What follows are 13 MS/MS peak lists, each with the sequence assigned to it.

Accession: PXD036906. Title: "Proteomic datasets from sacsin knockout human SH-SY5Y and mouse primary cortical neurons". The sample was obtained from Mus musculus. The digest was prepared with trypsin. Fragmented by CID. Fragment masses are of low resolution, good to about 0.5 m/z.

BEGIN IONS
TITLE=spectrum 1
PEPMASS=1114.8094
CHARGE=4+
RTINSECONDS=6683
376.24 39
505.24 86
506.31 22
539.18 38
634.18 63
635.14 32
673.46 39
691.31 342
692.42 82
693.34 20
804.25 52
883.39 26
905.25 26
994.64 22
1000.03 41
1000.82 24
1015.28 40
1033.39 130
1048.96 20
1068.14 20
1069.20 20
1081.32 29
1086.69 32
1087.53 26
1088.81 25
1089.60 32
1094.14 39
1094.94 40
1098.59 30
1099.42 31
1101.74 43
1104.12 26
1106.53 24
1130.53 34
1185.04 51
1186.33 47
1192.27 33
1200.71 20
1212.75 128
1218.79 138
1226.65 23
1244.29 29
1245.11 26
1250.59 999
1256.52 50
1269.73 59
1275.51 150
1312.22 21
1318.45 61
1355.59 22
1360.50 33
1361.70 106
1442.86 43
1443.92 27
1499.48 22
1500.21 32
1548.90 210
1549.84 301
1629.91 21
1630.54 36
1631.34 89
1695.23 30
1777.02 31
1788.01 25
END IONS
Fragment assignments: {"y1 +K(tmt)": 376.24, "y2 +E": 505.24, "y3 +E": 634.18, "y4 +G": 691.31, "y5 +L": 804.25, "y6 +T": 905.25, "y9 +YEY": 1360.50, "y19^2": 1226.65, "b8": 1015.28, "b27^2": 1548.90, "b3-H2O": 539.18, "y2+i": 506.31, "y3+i": 635.14, "y4+i": 692.42}
Plausible peptides:
  (tmt)-LTLAC(cam)GGIALNSFDDLNPDC(cam)LGHAELVYEYTLGEEK(tmt) 90%
Elemental formula: C191[13C]8H309N45[15N]2O64S2
Explained intensity: 24%
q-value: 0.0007
Protein's organism: Mus musculus
Order not shown by the fragments: L1-I8, A9-N17, P18-V27, Y28-Y30

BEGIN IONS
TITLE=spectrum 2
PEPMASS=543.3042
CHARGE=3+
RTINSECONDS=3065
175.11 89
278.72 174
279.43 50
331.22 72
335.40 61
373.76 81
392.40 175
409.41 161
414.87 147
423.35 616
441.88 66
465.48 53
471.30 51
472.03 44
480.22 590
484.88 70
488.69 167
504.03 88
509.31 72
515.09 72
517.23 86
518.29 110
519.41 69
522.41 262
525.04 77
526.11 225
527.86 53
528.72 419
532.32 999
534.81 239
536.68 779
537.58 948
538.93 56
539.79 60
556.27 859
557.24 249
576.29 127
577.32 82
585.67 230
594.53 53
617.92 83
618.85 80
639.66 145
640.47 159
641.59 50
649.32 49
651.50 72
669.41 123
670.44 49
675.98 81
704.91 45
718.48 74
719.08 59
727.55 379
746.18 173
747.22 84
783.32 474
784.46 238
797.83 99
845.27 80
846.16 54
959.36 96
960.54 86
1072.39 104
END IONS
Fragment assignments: {"y1 +R": 175.11, "y3 +GV": 331.22, "y5 +PQ": 556.27, "y5^2": 278.72, "y6 +L": 669.41, "y6^2": 335.40, "y7 +N": 783.32, "y7^2": 392.40, "y8^2 +V": 441.88, "b3 +(tmt)-SLS": 517.23, "b5 +DN": 746.18, "b5^2": 373.76, "b6 +V": 845.27, "b6^2": 423.35, "b7 +N": 959.36, "b7^2": 480.22, "b8 +L": 1072.39, "b8^2": 536.68, "b9^2 +P": 585.67, "b10^2 +Q": 649.32, "b12^2 +GV": 727.55, "b7-H2O^2": 471.30, "b8-H2O^2": 527.86, "b9-H2O^2": 576.29, "b10-H2O^2": 640.47, "prec-H2O^3": 537.58, "y5+i": 557.24, "y6+i": 670.44, "b5+i": 747.22, "y7+i": 784.46, "b6+i": 846.16}
Plausible peptides:
  (tmt)-SLSDNVNLPQGVR 99%
Elemental formula: C66[13C]4H119N20[15N]O23
Explained intensity: 62%
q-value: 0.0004
Protein's organism: Mus musculus
Order not shown by the fragments: S1-S3, D4-N5, G11-V12

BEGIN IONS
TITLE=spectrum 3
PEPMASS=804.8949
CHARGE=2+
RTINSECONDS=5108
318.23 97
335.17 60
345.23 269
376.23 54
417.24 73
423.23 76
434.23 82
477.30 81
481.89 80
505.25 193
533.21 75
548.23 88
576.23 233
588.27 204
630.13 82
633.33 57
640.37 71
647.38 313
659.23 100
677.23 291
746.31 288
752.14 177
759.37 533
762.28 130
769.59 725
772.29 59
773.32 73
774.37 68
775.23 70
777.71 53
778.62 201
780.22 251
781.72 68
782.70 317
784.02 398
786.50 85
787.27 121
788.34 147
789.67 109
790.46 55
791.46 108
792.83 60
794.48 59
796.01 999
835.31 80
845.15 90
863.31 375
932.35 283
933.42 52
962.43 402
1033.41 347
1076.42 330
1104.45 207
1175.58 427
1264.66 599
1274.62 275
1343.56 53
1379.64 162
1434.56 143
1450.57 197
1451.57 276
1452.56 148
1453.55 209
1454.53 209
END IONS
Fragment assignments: {"y2 +C(cam)R": 335.17, "y3 +V": 434.23, "y4 +V": 533.21, "y5 +N": 647.38, "y6 +V": 746.31, "y7 +W": 932.35, "y8 +T": 1033.41, "y9 +A": 1104.45, "y10 +C(cam)": 1264.66, "b1 +(tmt)-D": 345.23, "b2 +C(cam)": 505.25, "b3 +A": 576.23, "b4 +T": 677.23, "b5 +W": 863.31, "b6 +V": 962.43, "b7 +N": 1076.42, "b8 +V": 1175.58, "b9 +V": 1274.62, "b10 +C(cam)": 1434.56, "y3-NH3": 417.24, "b4-H2O": 659.23, "a2": 477.30, "a3": 548.23, "a5": 835.31, "prec-H2O^2": 796.01, "y7+i": 933.42}
Plausible peptides:
  (tmt)-DC(cam)ATWVNVVC(cam)R 99%
Elemental formula: C65[13C]4H110N19[15N]O20S2
Explained intensity: 53%
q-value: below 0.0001
Protein's organism: Mus musculus
Order not shown by the fragments: none

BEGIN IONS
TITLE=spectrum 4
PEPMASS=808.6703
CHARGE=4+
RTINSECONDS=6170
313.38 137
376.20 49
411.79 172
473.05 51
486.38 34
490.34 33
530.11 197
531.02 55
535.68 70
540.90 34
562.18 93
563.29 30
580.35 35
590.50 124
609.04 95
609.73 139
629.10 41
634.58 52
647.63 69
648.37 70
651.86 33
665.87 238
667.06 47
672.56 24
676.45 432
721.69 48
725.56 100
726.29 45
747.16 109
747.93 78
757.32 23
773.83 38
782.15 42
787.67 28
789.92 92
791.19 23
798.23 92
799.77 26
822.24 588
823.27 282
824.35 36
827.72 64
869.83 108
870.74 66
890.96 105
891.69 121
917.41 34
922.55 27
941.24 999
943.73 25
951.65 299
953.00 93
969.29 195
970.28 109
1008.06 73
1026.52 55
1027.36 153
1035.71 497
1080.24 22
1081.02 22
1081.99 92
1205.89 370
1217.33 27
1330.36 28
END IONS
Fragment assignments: {"y1 +K(tmt)": 376.20, "y2 +W": 562.18, "y4 +PY": 822.24, "y4^2": 411.79, "y5^2 +K(tmt)": 590.50, "y7^2 +GD": 676.45, "y9^2 +QV": 789.92, "y10^2 +C(cam)": 869.83, "y11^2 +Y": 951.65, "y12^2 +I": 1008.06, "y13^2 +F": 1081.99, "b7^2": 535.68, "b8 +F": 1217.33, "b8^2": 609.73, "b9 +I": 1330.36, "b9^2": 665.87, "b10^2 +Y": 747.16, "b12^2 +C(cam)Q": 891.69, "b13^2 +V": 941.24, "b14^2 +G": 969.29, "b15^2 +D": 1027.36, "b16^2 +K(tmt)": 1205.89, "b19^3 +PYW": 953.00, "y3 or y8^2": 725.56, "y2+i": 563.29, "y4+i": 823.27}
Plausible peptides:
  (tmt)-HVTEDC(cam)VFIYC(cam)QVGDK(tmt)PYWK(tmt) 99%
Elemental formula: C140[13C]12H226N31[15N]3O39S2
Explained intensity: 67%
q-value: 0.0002
Protein's organism: Mus musculus
Order not shown by the fragments: H1-V7, P17-Y18

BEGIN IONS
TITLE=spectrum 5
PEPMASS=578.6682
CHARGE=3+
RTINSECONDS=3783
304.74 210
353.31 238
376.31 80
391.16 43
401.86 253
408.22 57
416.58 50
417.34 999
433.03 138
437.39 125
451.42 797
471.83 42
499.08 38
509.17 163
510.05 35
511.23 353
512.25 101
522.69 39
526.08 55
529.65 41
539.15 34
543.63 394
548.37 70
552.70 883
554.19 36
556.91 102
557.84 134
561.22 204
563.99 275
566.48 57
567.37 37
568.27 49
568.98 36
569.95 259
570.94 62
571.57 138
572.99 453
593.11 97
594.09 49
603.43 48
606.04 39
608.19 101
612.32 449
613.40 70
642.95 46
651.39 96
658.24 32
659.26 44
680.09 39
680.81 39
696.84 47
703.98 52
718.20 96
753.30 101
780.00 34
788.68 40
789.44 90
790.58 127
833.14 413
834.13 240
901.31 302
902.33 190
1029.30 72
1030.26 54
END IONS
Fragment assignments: {"y7": 833.14, "y7^2": 417.34, "y9 +PV": 1029.30, "y10^2 +P": 563.99, "y11^2 +P": 612.32, "b3 +(tmt)-APL": 511.23, "b4 +P": 608.19, "b4^2": 304.74, "b7 +PPV": 901.31, "b7^2": 451.42, "b9^2 +PS": 543.63, "b11^2 +QF": 680.81, "y6-H2O": 718.20, "b3+i": 512.25, "y7+i": 834.13, "b7+i": 902.33, "y9+i": 1030.26}
Plausible peptides:
  (tmt)-APLPPPVPSQFQAR 90%
Elemental formula: C78[13C]4H129N20[15N]O20
Explained intensity: 50%
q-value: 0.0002
Protein's organism: Mus musculus
Order not shown by the fragments: A1-L3, P6-V7, P8-S9, Q10-F11, Q12-R14

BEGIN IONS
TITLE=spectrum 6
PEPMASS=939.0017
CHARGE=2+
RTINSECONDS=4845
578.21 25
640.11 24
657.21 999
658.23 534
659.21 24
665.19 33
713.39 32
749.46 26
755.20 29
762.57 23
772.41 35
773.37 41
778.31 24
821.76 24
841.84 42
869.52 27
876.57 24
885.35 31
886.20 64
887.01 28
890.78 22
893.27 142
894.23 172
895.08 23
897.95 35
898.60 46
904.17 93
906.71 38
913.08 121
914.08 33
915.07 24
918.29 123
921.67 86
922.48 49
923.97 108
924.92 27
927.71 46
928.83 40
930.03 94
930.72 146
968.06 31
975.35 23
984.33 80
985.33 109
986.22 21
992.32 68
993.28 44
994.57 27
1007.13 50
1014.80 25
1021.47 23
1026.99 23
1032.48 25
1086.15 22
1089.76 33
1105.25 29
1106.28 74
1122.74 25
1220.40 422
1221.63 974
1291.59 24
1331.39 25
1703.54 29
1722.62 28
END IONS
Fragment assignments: {"y6": 657.21, "y8 +ID": 885.35, "y9 +V": 984.33, "b4": 578.21, "b5 +S": 665.19, "b6 +L": 778.31, "b7 +D": 893.27, "b8 +V": 992.32, "b10 +ID": 1220.40, "y6-NH3": 640.11, "y7-NH3": 755.20, "prec-H2O^2": 930.03, "prec-NH3^2": 930.72, "y6+i": 658.23, "b8+i": 993.28}
Plausible peptides:
  (tmt)-GSGFSLDVIDGPISQR 90%
Elemental formula: C79[13C]4H134N21[15N]O27
Explained intensity: 47%
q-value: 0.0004
Protein's organism: Mus musculus
Order not shown by the fragments: G1-F4, I9-D10, G11-R16

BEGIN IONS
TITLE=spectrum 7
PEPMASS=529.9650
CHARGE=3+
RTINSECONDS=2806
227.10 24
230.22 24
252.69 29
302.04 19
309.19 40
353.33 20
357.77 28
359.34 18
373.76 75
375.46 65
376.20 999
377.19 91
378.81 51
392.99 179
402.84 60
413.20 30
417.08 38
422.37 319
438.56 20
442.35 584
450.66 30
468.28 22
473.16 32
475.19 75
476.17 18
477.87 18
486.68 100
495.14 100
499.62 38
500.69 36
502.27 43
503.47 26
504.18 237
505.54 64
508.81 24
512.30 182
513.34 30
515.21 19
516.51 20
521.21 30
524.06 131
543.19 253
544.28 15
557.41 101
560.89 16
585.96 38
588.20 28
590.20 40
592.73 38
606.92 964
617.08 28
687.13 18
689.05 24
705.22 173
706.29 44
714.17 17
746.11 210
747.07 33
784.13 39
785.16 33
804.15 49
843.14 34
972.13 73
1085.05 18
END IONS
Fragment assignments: {"y1 +K(tmt)": 376.20, "y2 +V": 475.19, "y3 +D": 590.20, "y4 +D": 705.22, "y5^2 +V": 402.84, "b3 +(tmt)-TPC(cam)": 588.20, "b5^2 +PV": 392.99, "b6^2 +V": 442.35, "b7^2 +D": 499.62, "b8^2 +D": 557.41, "b9^2 +V": 606.92, "prec-H2O^3": 524.06, "y1+i": 377.19, "y2+i": 476.17, "y4+i": 706.29}
Plausible peptides:
  (tmt)-TPC(cam)PVVDDVK(tmt) 99%
Elemental formula: C64[13C]8H120N14[15N]2O21S
Explained intensity: 56%
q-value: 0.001
Protein's organism: Mus musculus
Order not shown by the fragments: T1-C3, P4-V5

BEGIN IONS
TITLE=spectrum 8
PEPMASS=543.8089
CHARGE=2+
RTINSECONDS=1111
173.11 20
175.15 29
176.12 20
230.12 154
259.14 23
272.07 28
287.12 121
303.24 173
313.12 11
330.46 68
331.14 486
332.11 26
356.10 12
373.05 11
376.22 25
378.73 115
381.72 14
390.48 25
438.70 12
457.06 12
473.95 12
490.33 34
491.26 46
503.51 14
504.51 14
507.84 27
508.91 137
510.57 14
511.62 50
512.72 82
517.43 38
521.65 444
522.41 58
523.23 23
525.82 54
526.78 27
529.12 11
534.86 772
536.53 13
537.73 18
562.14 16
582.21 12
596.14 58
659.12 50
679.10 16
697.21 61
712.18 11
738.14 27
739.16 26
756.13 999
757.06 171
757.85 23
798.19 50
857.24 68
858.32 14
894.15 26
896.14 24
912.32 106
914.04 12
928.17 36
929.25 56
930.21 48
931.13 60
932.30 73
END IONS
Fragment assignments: {"y4": 491.26, "y6 +PA": 659.12, "y7 +P": 756.13, "y7^2": 378.73, "b1 +(tmt)-T": 331.14, "b4 +PPA": 596.14, "b5 +T": 697.21, "b6 +T": 798.19, "b7 +N": 912.32, "y7-H2O": 738.14, "b7-H2O": 894.15, "a1": 303.24, "prec-H2O^2": 534.86, "y7+i": 757.06}
Plausible peptides:
  (tmt)-TPPATTNR 99%
Elemental formula: C43[13C]4H80N13[15N]O15
Explained intensity: 59%
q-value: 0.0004
Protein's organism: Mus musculus
Order not shown by the fragments: P3-A4

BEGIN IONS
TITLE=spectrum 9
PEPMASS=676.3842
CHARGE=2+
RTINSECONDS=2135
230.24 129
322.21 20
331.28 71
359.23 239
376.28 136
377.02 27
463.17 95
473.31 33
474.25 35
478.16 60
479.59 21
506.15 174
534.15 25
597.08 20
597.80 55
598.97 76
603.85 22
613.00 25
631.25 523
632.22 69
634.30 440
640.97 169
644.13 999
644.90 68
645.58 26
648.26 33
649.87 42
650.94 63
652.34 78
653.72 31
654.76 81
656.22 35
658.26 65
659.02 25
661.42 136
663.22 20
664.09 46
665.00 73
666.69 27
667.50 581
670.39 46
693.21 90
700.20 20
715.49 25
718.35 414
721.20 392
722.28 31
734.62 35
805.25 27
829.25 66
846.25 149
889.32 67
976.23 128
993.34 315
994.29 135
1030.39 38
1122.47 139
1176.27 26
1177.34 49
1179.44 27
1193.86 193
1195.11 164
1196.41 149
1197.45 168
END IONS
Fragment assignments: {"y1 +K(tmt)": 376.28, "y2 +S": 463.17, "y3 +A": 534.15, "y4 +P": 631.25, "y5 +S": 718.35, "y6 +Q": 846.25, "y7 +F": 993.34, "b1 +(tmt)-E": 359.23, "b2 +F": 506.15, "b3 +Q": 634.30, "b4 +S": 721.20, "b6 +PA": 889.32, "b7 +S": 976.23, "y5-H2O": 700.20, "y6-NH3": 829.25, "a1": 331.28, "a2": 478.16, "a4": 693.21, "prec-H2O^2": 667.50, "y4+i": 632.22, "b4+i": 722.28, "y7+i": 994.29}
Plausible peptides:
  (tmt)-EFQSPASK(tmt) 99%
Elemental formula: C55[13C]8H100N12[15N]2O18
Explained intensity: 54%
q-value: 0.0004
Protein's organism: Mus musculus
Order not shown by the fragments: none

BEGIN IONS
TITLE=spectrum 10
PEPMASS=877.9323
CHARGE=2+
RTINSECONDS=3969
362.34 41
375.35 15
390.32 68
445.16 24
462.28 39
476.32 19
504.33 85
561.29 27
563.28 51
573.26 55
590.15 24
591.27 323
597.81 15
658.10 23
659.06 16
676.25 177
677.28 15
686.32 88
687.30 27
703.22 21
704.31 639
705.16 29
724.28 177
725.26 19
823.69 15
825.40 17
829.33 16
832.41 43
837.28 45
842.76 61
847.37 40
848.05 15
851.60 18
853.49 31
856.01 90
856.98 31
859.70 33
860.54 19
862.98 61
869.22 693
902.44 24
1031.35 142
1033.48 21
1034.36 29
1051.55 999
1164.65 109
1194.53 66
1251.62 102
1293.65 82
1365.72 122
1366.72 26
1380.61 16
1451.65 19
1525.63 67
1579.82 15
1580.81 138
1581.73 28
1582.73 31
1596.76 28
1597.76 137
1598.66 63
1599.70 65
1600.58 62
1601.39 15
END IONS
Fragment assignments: {"y4": 462.28, "y5 +V": 561.29, "y6 +Y": 724.28, "y7 +E": 853.49, "y9 +PT": 1051.55, "y10 +I": 1164.65, "y11 +S": 1251.62, "y12 +N": 1365.72, "b1 +(tmt)-C(cam)": 390.32, "b2 +N": 504.33, "b3 +S": 591.27, "b4 +I": 704.31, "b6 +PT": 902.44, "b7 +E": 1031.35, "b8 +Y": 1194.53, "b9 +V": 1293.65, "b12 +SAE": 1580.81, "y4-NH3": 445.16, "y9-H2O": 1033.48, "b3-H2O": 573.26, "b4-H2O": 686.32, "a1": 362.34, "a3": 563.28, "a4": 676.25, "prec-H2O^2": 869.22, "b4+i": 705.16, "y6+i": 725.26, "y12+i": 1366.72, "b12+i": 1581.73}
Plausible peptides:
  (tmt)-C(cam)NSIPTEYVSAER 99%
Elemental formula: C71[13C]4H120N19[15N]O26S
Explained intensity: 78%
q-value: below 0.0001
Protein's organism: Mus musculus
Order not shown by the fragments: P5-T6, S10-E12

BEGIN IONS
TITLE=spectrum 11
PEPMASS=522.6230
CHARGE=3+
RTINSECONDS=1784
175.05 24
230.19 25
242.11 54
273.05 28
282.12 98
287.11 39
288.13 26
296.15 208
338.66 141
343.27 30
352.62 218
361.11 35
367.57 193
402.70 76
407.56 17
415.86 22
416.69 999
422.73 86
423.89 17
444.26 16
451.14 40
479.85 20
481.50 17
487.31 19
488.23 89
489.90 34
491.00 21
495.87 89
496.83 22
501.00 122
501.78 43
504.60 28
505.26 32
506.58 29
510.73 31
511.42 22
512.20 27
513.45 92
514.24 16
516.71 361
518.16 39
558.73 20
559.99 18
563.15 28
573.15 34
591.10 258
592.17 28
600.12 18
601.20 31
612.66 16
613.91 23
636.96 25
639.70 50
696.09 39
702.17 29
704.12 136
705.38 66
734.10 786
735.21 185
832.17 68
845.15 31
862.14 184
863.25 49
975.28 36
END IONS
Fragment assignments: {"y3 +YLR": 451.14, "y5 +PW": 734.10, "y5^2": 367.57, "y6 +Q": 862.14, "y7 +I": 975.28, "y7^2": 488.23, "b3 +(tmt)-HSH": 591.10, "b3^2": 296.15, "b4 +I": 704.12, "b4^2": 352.62, "b5 +Q": 832.17, "b5^2": 416.69, "b8^2 +PWY": 639.70, "b9^2 +L": 696.09, "y6-NH3": 845.15, "b3-H2O": 573.15, "a3": 563.15, "prec-H2O^3": 516.71, "b3+i": 592.17, "y5+i": 735.21, "y6+i": 863.25}
Plausible peptides:
  (tmt)-HSHIQPWYLR 99%
Elemental formula: C71[13C]4H109N20[15N]O16
Explained intensity: 70%
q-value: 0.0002
Protein's organism: Mus musculus
Order not shown by the fragments: H1-H3, P6-W7

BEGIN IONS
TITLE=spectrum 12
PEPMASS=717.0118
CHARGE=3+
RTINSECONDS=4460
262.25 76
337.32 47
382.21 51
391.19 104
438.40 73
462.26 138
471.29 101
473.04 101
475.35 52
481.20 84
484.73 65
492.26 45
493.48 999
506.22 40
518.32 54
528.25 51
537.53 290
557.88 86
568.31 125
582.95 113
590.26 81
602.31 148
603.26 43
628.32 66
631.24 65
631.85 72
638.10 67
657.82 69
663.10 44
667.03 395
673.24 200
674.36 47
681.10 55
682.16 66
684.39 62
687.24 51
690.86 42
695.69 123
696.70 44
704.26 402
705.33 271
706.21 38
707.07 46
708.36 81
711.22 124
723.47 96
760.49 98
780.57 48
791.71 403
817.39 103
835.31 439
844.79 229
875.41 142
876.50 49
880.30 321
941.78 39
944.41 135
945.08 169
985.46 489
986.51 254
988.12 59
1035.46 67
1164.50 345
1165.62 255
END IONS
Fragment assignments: {"y2 +SR": 262.25, "y3 +E": 391.19, "y4 +A": 462.26, "y5 +Q": 590.26, "y6 +N": 704.26, "y7 +L": 817.39, "y9 +PA": 985.46, "y9^2": 493.48, "y10^2 +E": 557.88, "y12^2 +DC(cam)": 695.69, "b3 +(tmt)-AGI": 471.29, "b4 +M": 602.31, "b5 +A": 673.24, "b6 +S": 760.49, "b7 +D": 875.41, "b8 +C(cam)": 1035.46, "b9 +E": 1164.50, "b9^2": 582.95, "b10^2 +P": 631.24, "b11^2 +A": 667.03, "b12^2 +L": 723.47, "b13^2 +N": 780.57, "b14^2 +Q": 844.79, "b15^2 +A": 880.30, "b16^2 +E": 944.41, "b17^2 +S": 988.12, "y6-NH3": 687.24, "b11-H2O^2": 657.82, "b14-H2O^2": 835.31, "prec-H2O^3": 711.22, "b4+i": 603.26, "b5+i": 674.36, "b7+i": 876.50, "y9+i": 986.51, "b9+i": 1165.62}
Plausible peptides:
  (tmt)-AGIMASDC(cam)EPALNQAESR 99%
Elemental formula: C84[13C]4H146N25[15N]O32S2
Explained intensity: 71%
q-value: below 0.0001
Protein's organism: Mus musculus
Order not shown by the fragments: A1-I3

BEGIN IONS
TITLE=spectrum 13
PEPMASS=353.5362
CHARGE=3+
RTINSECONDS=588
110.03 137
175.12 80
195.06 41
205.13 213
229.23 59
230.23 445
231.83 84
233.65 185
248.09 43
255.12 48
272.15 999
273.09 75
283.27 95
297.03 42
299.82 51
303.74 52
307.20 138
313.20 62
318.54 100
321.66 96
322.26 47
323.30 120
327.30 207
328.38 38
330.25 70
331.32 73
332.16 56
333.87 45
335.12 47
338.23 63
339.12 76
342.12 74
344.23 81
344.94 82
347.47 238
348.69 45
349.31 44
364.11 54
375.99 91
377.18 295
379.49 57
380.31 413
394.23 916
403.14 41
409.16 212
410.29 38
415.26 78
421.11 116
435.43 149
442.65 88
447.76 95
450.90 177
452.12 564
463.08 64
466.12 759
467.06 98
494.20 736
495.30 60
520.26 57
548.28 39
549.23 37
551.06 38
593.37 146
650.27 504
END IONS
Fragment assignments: {"y1 +R": 175.12, "y2 +P": 272.15, "y3 +H": 409.16, "y3^2": 205.13, "y4 +G": 466.12, "y4^2": 233.65, "y5^2 +V": 283.27, "b2 +(tmt)-TY": 494.20, "b3 +V": 593.37, "b4 +G": 650.27, "b5^2 +H": 394.23, "b6^2 +P": 442.65, "y2-NH3": 255.12, "prec-H2O^3": 347.47, "imm. H": 110.03, "y3+i": 410.29, "y4+i": 467.06, "b2+i": 495.30}
Plausible peptides:
  (tmt)-TYVGHPR 99%
Elemental formula: C45[13C]4H76N13[15N]O12
Explained intensity: 54%
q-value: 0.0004
Protein's organism: Mus musculus
Order not shown by the fragments: T1-Y2